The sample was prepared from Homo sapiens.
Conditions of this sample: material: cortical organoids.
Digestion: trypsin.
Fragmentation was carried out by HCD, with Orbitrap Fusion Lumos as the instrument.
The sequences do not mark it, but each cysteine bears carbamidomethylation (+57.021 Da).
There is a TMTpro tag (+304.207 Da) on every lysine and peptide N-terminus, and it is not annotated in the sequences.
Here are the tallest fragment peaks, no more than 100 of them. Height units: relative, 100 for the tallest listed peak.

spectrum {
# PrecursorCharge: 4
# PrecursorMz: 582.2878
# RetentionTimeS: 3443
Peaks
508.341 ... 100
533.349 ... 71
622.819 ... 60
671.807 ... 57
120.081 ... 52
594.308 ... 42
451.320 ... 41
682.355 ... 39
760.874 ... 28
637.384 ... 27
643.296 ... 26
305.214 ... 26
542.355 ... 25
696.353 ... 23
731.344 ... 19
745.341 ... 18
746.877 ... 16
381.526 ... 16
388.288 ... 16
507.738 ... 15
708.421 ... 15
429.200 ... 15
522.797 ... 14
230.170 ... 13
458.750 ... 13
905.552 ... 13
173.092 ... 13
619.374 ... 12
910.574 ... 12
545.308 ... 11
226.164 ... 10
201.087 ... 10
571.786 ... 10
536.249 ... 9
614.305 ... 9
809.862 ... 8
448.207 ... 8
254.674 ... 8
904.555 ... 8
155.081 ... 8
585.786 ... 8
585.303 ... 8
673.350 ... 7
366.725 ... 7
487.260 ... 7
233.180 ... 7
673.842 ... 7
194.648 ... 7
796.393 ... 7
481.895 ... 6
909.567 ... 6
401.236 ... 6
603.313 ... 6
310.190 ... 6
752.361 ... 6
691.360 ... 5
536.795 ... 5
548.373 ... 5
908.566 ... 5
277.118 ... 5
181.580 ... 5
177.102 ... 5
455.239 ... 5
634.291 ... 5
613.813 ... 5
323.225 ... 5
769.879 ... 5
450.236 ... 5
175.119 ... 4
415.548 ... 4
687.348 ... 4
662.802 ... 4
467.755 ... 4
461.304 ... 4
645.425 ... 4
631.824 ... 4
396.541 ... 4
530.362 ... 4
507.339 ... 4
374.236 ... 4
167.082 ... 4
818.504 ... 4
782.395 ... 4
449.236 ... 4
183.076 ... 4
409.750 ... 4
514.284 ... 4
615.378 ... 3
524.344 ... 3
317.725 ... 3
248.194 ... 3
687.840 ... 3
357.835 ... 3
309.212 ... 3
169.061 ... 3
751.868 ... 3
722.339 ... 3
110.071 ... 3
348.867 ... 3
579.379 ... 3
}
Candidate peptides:
#1 RRDS(+79.97)DGVDGFEAEGK 99%
Mods: phosphorylation on S4 | Chemical formula: C82[13C]14H155N24[15N]4O36P | Calculated mass: 2325.1247 Da | Mass error: -1.1 ppm | Explained intensity: 58% | Protein: Zinc finger RNA-binding protein (ZFR, Q96KR1) | Organism: Homo sapiens
Peak identities:
* 120.081 = Imm-F
* 173.092 = int EA-28
* 183.076 = int EA-18
* 201.087 = int EA
* 226.164 = y1(2+)
* 254.674 = y2(2+)
* 277.118 = int FE
* 305.214 = intact tag
* 309.212 = b2(2+)
* 310.190 = y3-18(2+)
* 357.835 = b6(3+)
* 366.725 = b3(2+)
* 401.236 = b4-98(2+)
* 429.200 = b8(3+)
* 448.207 = b9(3+)
* 451.320 = y1
* 458.750 = b5-98(2+)
* 487.260 = b6-98(2+)
* 507.738 = b5(2+)
* 508.341 = y2
* 536.249 = b6(2+)
* 536.795 = b7-98(2+)
* 585.786 = b7(2+)
* 594.308 = b8-98(2+)
* 619.374 = y3-18
* 622.819 = b9-98(2+)
* 634.291 = b8-18(2+)
* 637.384 = y3
* 643.296 = b8(2+)
* 662.802 = b9-18(2+)
* 671.807 = b9(2+)
* 696.353 = b10-98(2+)
* 708.421 = y4
* 745.341 = b10(2+)
* 760.874 = b11-98(2+)
* 796.393 = b12-98(2+)
* 809.862 = b11(2+)